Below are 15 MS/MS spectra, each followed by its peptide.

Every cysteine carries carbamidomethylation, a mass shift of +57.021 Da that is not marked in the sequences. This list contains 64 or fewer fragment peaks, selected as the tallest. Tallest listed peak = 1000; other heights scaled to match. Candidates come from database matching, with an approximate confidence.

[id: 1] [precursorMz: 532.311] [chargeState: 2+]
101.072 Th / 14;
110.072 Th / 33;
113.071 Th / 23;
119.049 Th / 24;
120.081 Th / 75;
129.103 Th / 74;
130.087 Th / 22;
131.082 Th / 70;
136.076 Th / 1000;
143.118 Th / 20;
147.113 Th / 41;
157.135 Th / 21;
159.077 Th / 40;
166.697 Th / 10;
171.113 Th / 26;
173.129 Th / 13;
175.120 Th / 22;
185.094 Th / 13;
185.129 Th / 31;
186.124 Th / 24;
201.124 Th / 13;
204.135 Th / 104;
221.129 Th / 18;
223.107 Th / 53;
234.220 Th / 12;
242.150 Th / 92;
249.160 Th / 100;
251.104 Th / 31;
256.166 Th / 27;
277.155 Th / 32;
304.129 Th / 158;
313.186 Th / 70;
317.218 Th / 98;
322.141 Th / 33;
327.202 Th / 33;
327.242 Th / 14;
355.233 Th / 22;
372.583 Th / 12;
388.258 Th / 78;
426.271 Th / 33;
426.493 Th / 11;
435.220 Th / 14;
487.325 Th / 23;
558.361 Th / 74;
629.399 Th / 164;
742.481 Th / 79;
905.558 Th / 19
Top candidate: ASYLAAVALGK
Probability: 99%
Lower-ranked matches: nothing close
PTMs: none; Molecular formula: C49H82N12O14; Protein match: Aconitate hydratase B (acnB, Q0K3Q9); Organism: Cupriavidus necator
Peak annotations: 136.076 imm(Y), 629.399 y7, 304.129 b3-H2O, 204.135 y2, 249.160 int(YL-CO), 317.218 y3, 242.150 int(AAV), 742.481 y8, 388.258 y4, 558.361 y6, 129.103 y1-H2O, 131.082 a2, 313.186 int(AAVA), 223.107 int(SY-CO), 147.113 y1, 159.077 b2, 322.141 b3, 277.155 int(YL), 251.104 int(SY), 185.129 int(LA), 256.166 int(LAA), 171.113 int(AV), 186.124 y2-H2O, 487.325 y5, 355.233 int(LAAV), 130.087 y1-NH3, 157.135 int(LA-CO), 143.118 int(AV-CO)

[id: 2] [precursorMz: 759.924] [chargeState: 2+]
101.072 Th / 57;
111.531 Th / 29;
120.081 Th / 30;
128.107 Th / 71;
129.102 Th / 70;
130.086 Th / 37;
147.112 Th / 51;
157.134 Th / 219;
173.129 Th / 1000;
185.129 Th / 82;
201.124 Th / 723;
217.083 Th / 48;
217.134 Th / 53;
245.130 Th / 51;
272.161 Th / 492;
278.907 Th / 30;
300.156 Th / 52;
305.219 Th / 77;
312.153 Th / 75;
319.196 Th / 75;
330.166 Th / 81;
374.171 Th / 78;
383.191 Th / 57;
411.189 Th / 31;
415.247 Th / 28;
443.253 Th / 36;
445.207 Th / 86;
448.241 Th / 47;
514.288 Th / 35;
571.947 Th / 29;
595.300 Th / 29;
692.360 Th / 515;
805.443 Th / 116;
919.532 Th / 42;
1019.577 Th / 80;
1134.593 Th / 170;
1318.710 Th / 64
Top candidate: TVAIDTLLPFEATK
Probability: 99%
Lower-ranked matches: nothing close
PTMs: none; Molecular formula: C70H115N15O22; Protein match: 3-hydroxyacyl-CoA dehydrogenase (paaH2, Q0KCM8); Organism: Cupriavidus necator
Peak annotations: 173.129 a2, 201.124 b2, 692.360 y6, 272.161 b3, 157.134 int(AI-CO), 1134.593 y10, 805.443 y7, 445.207 int(PFEA), 185.129 int(AI), 330.166 int(IDT), 1019.577 y9, 374.171 int(PFE), 312.153 int(IDT-H2O), 319.196 y3, 129.102 y1-H2O, 1318.710 y12, 300.156 int(AID), 147.112 y1, 217.083 int(DT), 448.241 y4, 130.086 y1-NH3, 120.081 imm(F), 595.300 y5

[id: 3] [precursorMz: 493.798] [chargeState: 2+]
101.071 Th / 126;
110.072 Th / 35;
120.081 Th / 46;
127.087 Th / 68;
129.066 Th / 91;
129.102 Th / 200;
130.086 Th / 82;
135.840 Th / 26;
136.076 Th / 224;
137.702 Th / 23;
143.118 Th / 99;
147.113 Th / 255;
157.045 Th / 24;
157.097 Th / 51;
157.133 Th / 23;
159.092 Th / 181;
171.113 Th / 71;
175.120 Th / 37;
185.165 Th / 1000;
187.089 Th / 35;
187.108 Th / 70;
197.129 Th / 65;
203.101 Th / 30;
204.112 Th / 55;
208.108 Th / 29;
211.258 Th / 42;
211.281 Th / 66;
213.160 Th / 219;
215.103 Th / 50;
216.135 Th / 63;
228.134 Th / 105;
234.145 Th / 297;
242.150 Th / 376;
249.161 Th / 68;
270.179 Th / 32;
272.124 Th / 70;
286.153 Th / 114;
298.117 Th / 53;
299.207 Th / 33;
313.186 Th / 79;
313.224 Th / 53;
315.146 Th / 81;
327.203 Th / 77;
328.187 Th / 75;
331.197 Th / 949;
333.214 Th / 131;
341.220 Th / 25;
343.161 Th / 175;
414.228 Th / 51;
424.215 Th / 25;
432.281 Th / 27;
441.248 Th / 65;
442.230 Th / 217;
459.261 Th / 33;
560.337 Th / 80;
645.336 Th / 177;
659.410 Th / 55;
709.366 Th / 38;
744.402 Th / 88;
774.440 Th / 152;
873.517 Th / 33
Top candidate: LVDVGAVVSK
Probability: 99%
Lower-ranked matches: nothing close
PTMs: none; Molecular formula: C44H79N11O14
Peak annotations: 185.165 a2, 234.145 y2, 147.113 y1, 213.160 b2, 129.102 y1-H2O, 343.161 int(DVGA), 774.440 y8, 333.214 y3, 228.134 int(VGA), 130.086 y1-NH3, 560.337 y6, 327.203 int(VGAV), 328.187 b3, 272.124 int(DVG), 216.135 y2-H2O, 659.410 y7, 270.179 int(AVV), 432.281 y4

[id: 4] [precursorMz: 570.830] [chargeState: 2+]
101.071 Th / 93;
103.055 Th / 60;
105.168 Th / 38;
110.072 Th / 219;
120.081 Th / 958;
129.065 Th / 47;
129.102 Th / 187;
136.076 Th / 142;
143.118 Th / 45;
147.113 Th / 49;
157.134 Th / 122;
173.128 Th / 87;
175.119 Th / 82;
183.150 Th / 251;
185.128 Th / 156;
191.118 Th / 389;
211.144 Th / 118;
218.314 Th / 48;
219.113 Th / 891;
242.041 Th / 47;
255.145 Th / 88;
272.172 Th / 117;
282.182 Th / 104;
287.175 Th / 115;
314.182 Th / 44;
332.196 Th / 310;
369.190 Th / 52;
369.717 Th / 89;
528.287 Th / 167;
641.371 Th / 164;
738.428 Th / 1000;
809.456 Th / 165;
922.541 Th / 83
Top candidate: FALAPLAANPR
Probability: 99%
Lower-ranked matches: nothing close
PTMs: none; Molecular formula: C53H85N15O13
Peak annotations: 738.428 y7, 120.081 imm(F), 219.113 b2, 191.118 a2, 332.196 b3, 183.150 int(PL-CO), 528.287 y5, 809.456 y8, 641.371 y6, 185.128 int(AL), 157.134 int(AL-CO), 211.144 int(PL), 272.172 y2, 282.182 int(LAP), 369.717 y7(2+), 255.145 y2-NH3, 922.541 y9, 175.119 y1, 369.190 y3-NH3, 314.182 b3-H2O

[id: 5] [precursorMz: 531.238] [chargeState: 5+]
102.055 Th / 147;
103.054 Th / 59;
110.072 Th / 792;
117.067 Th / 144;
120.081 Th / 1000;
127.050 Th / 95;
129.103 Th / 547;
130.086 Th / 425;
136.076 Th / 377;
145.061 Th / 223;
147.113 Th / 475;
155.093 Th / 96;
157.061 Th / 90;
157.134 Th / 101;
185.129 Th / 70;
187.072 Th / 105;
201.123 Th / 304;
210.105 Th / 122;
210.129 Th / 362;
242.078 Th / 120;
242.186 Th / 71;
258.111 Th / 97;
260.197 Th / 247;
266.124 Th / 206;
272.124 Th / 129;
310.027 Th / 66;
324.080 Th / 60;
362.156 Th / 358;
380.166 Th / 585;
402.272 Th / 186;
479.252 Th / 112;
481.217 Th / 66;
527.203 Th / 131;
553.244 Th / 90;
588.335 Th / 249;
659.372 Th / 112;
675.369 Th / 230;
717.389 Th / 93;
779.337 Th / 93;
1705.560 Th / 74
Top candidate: HQNM(ox)SGSDIGDDHKEYFSGEAALK
Probability: 90%
Lower-ranked matches: nothing close
PTMs: oxidation on M4; Molecular formula: C111H166N32O42S; Protein match: Isocitrate lyase (iclA, Q0K9L3); Organism: Cupriavidus necator
Peak annotations: 120.081 imm(F), 110.072 imm(H), 380.166 b3, 129.103 y1-H2O, 147.113 y1, 130.086 y1-NH3, 136.076 imm(Y), 362.156 b3-H2O, 588.335 y6, 260.197 y2, 675.369 y7, 145.061 int(SG), 266.124 b2, 402.272 y4, 102.055 imm(E), 117.067 int(SG-CO), 527.203 b4, 272.124 int(EAA), 187.072 int(GE), 157.134 int(AL-CO), 258.111 int(GEA), 127.050 int(SG-H2O), 242.186 y2-H2O, 185.129 int(AL)

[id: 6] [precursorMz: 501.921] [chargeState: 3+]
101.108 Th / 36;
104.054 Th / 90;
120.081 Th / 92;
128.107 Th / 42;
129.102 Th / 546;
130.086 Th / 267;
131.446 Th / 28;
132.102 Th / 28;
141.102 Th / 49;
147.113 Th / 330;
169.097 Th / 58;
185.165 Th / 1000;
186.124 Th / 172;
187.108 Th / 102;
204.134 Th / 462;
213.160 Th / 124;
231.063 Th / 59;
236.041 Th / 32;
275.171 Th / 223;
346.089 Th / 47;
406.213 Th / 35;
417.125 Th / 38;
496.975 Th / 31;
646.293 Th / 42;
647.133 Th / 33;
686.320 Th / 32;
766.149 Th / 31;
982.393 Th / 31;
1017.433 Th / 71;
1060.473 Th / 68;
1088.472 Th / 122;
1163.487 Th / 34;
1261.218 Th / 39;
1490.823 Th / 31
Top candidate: LVDDDALREAMAGK
Probability: 90%
Lower-ranked matches: nothing close
PTMs: none; Molecular formula: C62H106N18O23S; Protein match: DNA topoisomerase (topB, Q0K5G1); Organism: Cupriavidus necator
Peak annotations: 185.165 a2, 129.102 y1-H2O, 204.134 y2, 147.113 y1, 130.086 y1-NH3, 275.171 y3, 186.124 y2-H2O, 213.160 b2, 187.108 y2-NH3, 104.054 imm(M), 231.063 int(DD), 346.089 int(DDD), 417.125 int(DDDA), 101.108 imm(K), 406.213 y4

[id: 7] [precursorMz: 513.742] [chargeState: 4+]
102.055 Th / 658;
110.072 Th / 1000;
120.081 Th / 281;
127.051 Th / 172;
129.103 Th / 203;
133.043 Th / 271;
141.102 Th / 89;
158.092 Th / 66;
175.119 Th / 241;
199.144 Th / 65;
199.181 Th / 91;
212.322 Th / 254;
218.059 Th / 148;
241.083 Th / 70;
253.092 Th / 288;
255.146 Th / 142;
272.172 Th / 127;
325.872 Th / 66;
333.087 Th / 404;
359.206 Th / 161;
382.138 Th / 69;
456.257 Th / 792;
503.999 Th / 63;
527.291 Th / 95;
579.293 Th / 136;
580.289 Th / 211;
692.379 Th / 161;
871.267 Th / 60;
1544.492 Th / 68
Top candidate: HDEFAEGREPVEEAPSPR
Probability: 90%
Lower-ranked matches: nothing close
PTMs: none; Molecular formula: C87H130N26O32; Protein match: Protein translocase subunit SecA (secA, Q0K6N3); Organism: Cupriavidus necator
Peak annotations: 110.072 imm(H), 456.257 y4, 102.055 imm(E), 253.092 b2, 120.081 imm(F), 175.119 y1, 127.051 b2(2+), 359.206 y3, 255.146 y2-NH3, 272.172 y2, 527.291 y5, 382.138 b3, 158.092 y1-NH3

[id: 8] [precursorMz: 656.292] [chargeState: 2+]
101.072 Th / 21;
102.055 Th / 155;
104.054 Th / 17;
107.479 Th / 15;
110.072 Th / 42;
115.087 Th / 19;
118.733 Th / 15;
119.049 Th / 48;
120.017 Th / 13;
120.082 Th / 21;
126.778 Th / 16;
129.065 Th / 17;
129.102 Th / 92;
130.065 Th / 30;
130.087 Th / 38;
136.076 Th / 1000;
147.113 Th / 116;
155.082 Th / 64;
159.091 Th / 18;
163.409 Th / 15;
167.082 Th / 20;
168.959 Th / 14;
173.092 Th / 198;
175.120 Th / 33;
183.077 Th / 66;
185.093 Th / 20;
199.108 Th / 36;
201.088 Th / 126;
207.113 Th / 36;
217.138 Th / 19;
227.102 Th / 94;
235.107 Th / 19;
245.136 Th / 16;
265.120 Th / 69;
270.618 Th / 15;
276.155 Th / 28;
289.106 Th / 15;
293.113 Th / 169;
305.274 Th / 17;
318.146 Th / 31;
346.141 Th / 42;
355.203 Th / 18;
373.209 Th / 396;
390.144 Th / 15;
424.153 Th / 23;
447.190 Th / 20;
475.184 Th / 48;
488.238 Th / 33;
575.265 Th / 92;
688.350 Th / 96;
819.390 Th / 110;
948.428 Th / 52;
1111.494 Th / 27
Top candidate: EAYEMLSDPEK
Probability: 99%
Lower-ranked matches: nothing close
PTMs: none; Molecular formula: C56H86N12O22S; Protein match: Chaperone protein DnaJ (dnaJ, Q0K758); Organism: Cupriavidus necator
Peak annotations: 136.076 imm(Y), 373.209 y3, 173.092 a2, 293.113 int(YE), 102.055 a1, 201.088 b2, 147.113 y1, 819.390 y7, 688.350 y6, 227.102 int(PE), 575.265 y5, 129.102 y1-H2O, 265.120 int(YE-CO), 183.077 b2-H2O, 948.428 y8, 475.184 b4-H2O, 346.141 b3-H2O, 130.087 y1-NH3, 199.108 int(PE-CO), 207.113 int(AY-CO), 488.238 y4, 276.155 y2, 1111.494 y9, 424.153 int(YEM), 447.190 int(MLSD), 235.107 int(AY), 355.203 y3-H2O, 104.054 imm(M)

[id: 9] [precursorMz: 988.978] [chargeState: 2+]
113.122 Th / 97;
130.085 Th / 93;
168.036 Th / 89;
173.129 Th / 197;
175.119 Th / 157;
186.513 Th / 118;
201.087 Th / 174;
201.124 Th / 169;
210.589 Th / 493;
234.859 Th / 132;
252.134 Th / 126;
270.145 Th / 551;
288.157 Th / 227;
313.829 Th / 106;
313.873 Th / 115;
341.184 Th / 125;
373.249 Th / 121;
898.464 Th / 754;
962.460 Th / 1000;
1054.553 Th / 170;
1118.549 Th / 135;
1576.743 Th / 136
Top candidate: LSSIAEEEGVPEATEM(ox)IR
Probability: 90%
Lower-ranked matches: nothing close
PTMs: oxidation on M16; Molecular formula: C82H137N21O33S; Protein match: DNA starvation/stationary phase protection protein (H16_A3108, Q0K738); Organism: Cupriavidus necator
Peak annotations: 962.460 y8, 898.464 y8-CH4SO, 270.145 b3-H2O, 288.157 b3, 173.129 a2, 201.087 int(AE), 1054.553 y10-CH4SO, 201.124 b2, 175.119 y1, 1576.743 y14, 1118.549 y10

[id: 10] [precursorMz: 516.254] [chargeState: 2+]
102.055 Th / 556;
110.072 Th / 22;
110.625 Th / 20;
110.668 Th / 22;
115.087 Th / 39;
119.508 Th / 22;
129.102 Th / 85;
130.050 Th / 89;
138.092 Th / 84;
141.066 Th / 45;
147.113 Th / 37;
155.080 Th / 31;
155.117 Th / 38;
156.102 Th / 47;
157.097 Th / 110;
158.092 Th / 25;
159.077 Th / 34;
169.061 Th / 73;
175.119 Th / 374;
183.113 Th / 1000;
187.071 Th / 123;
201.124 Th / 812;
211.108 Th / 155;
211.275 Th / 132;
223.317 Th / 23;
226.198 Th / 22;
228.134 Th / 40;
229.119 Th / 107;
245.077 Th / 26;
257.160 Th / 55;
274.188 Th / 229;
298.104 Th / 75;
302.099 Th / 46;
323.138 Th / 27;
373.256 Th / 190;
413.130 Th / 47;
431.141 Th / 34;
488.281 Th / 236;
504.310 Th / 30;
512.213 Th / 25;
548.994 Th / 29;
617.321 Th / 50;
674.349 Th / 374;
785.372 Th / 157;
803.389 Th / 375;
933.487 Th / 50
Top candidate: EVEGEDVVR
Probability: 99%
Lower-ranked matches: nothing close
PTMs: none; Molecular formula: C42H70N12O18; Protein match: UvrABC system protein A (uvrA2, Q0K0W6); Organism: Cupriavidus necator
Peak annotations: 201.124 a2, 102.055 a1, 803.389 y7, 674.349 y6, 175.119 y1, 488.281 y4, 274.188 y2, 373.256 y3, 785.372 y7-H2O, 211.108 b2-H2O, 187.071 int(EG), 229.119 b2, 169.061 int(EG-H2O), 257.160 y2-NH3, 617.321 y5, 302.099 int(GED), 159.077 int(EG-CO), 431.141 int(EGED), 245.077 int(ED), 158.092 y1-NH3

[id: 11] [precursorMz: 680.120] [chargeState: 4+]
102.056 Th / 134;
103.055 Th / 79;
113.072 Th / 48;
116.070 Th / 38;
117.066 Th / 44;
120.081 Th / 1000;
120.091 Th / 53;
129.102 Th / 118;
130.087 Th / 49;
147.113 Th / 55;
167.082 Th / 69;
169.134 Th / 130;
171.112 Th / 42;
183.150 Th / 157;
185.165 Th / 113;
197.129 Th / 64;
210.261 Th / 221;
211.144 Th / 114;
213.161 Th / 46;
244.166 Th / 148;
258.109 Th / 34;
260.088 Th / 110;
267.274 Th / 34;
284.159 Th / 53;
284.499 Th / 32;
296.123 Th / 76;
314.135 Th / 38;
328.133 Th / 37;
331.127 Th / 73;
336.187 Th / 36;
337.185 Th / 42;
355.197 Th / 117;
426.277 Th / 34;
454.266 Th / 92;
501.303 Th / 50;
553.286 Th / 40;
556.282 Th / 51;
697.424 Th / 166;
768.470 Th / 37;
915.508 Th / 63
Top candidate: PLPTM(ox)PAKPAQLLDPSEFAPVSAVPK
Probability: 90%
Lower-ranked matches: nothing close
PTMs: oxidation on M5; Molecular formula: C125H201N29O36S; Protein match: PhoH family protein (H16_A2270, Q0K9F4); Organism: Cupriavidus necator
Peak annotations: 120.081 imm(F), 697.424 y7, 183.150 a2, 244.166 y2, 102.056 imm(E), 169.134 int(PV-CO), 129.102 y1-H2O, 355.197 int(APVS), 211.144 b2, 454.266 int(PVSAV), 296.123 int(PSE-H2O), 197.129 int(PV), 147.113 y1, 284.159 int(PVS), 556.282 b5, 501.303 y5, 130.087 y1-NH3, 171.112 int(AV), 314.135 int(PSE)

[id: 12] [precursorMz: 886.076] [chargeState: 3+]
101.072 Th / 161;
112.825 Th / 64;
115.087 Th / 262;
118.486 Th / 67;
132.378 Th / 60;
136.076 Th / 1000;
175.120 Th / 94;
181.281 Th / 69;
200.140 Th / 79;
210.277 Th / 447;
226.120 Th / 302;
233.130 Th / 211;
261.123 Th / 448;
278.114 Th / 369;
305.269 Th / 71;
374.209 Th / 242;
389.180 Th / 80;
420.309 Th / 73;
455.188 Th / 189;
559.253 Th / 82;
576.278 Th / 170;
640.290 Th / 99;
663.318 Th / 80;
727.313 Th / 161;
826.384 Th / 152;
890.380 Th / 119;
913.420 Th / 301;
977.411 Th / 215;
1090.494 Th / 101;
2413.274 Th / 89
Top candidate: YNIGQPYIYPQNDLSYSGNFM(ox)R
Probability: 90%
Lower-ranked matches: nothing close
PTMs: oxidation on M21; Molecular formula: C120H170N30O37S; Protein match: Citrate synthase (cisY, Q0K8G2); Organism: Cupriavidus necator
Peak annotations: 136.076 imm(Y), 261.123 int(PY), 278.114 b2, 226.120 int(QP), 913.420 y8-CH4SO, 374.209 int(PYI), 977.411 y8, 233.130 int(PY-CO), 455.188 int(PQND), 576.278 b5, 101.072 imm(Q), 727.313 y6, 826.384 y7-CH4SO, 890.380 y7, 1090.494 y9, 640.290 y5, 175.120 y1, 559.253 b5-NH3, 389.180 int(QPY), 663.318 y6-CH4SO

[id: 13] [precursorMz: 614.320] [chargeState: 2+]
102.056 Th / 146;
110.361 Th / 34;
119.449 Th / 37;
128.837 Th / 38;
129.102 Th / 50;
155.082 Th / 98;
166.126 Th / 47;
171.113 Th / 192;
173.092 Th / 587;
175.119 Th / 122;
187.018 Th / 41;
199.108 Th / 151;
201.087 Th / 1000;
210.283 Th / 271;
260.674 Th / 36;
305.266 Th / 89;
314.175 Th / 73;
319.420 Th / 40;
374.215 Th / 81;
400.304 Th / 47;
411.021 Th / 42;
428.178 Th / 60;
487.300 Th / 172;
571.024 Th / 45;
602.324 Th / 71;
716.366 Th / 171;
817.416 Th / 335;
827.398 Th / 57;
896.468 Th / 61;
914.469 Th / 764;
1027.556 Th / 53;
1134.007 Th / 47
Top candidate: AELPTNDIQAR
Probability: 99%
Lower-ranked matches: nothing close
PTMs: none; Molecular formula: C51H86N16O19; Protein match: Cbb3-type cytochrome oxidase, monoheme subunit II (ccoO, Q0K9A7); Organism: Cupriavidus necator
Peak annotations: 201.087 b2, 914.469 y8, 173.092 a2, 817.416 y7, 171.113 int(PT-CO), 487.300 y4, 716.366 y6, 199.108 int(PT), 102.056 imm(E), 175.119 y1, 374.215 y3, 314.175 b3, 602.324 y5, 428.178 int(PTND), 1027.556 y9

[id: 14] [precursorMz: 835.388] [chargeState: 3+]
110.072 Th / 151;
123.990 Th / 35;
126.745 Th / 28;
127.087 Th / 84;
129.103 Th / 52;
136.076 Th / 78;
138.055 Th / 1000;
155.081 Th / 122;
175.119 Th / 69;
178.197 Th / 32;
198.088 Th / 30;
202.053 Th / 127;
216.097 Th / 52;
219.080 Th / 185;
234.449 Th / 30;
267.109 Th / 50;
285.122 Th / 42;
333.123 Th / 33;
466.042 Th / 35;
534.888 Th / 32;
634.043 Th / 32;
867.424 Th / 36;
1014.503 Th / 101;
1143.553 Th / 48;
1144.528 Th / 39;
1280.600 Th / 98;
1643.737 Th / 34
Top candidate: AM(ox)NTSLNLYAEHEFNASTFTAR
Probability: 90%
Lower-ranked matches: nothing close
PTMs: oxidation on M2; Molecular formula: C108H162N30O37S
Peak annotations: 219.080 b2, 110.072 imm(H), 155.081 b2-CH4SO, 1014.503 y9, 1280.600 y11, 136.076 imm(Y), 175.119 y1, 1143.553 y10, 867.424 y8, 1643.737 y14, 333.123 b3

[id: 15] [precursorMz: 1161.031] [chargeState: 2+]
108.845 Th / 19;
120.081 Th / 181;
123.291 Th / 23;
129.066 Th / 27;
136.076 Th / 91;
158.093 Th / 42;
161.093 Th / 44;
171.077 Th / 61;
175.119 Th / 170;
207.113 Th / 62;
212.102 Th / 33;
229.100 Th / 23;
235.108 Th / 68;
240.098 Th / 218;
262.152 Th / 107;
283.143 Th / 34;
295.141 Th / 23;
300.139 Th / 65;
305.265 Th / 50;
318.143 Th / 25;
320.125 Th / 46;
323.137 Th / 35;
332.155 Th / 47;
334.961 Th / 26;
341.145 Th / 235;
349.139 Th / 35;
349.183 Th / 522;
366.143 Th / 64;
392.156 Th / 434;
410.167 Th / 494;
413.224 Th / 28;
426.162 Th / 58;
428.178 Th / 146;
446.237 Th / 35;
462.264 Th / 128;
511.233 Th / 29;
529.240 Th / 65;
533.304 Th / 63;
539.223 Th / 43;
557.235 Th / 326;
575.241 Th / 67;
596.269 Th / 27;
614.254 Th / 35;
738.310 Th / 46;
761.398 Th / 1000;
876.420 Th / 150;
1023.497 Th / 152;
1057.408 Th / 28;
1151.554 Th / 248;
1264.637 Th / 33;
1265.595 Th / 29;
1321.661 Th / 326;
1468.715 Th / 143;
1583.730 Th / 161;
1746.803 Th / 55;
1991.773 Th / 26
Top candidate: (pyro)-QQTSFYDFGLQFDPMAISSR
Probability: 99%
Lower-ranked matches: nothing close
PTMs: cyclisation to pyroglutamate on the N-terminus; Molecular formula: C105H149N25O33S; Protein match: Porin (H16_A3402, Q0K6A1); Organism: Cupriavidus necator
Peak annotations: 761.398 y7, 349.183 y3, 410.167 b4-H2O, 1321.661 y12, 557.235 b5-H2O, 1151.554 y10, 341.145 b3, 240.098 b2, 120.081 imm(F), 175.119 y1, 1583.730 y14, 1023.497 y9, 876.420 y8, 428.178 b4, 1468.715 y13, 462.264 y4, 262.152 y2, 136.076 imm(Y), 235.108 int(SF), 575.241 b5, 300.139 int(PMA), 533.304 y5, 207.113 int(SF-CO), 1746.803 y15, 332.155 y3-NH3, 738.310 b6, 320.125 int(DFG), 158.093 y1-NH3, 446.237 int(FGLQ), 323.137 b3-H2O, 1264.637 y11, 212.102 a2, 413.224 int(PMAI), 1057.408 b9, 229.100 int(PM)

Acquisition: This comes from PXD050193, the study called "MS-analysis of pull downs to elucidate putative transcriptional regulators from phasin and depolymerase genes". Sample origin: Cupriavidus necator H16. Biotinylated promoter DNA on streptavidin magnetic beads pulled down proteins from French-press lysates. Eluates were separated by SDS-PAGE, then in-gel reduced, alkylated and trypsin-digested, and desalted on C18 StageTips. Analysis used a 50 cm C18 nanoLC column on a Q Exactive HF, DDA top10 HCD. Protease used: trypsin. The peptides were measured on Q Exactive HF. Where isotope peaks gave a fragment's charge, it was converted to its singly charged m/z.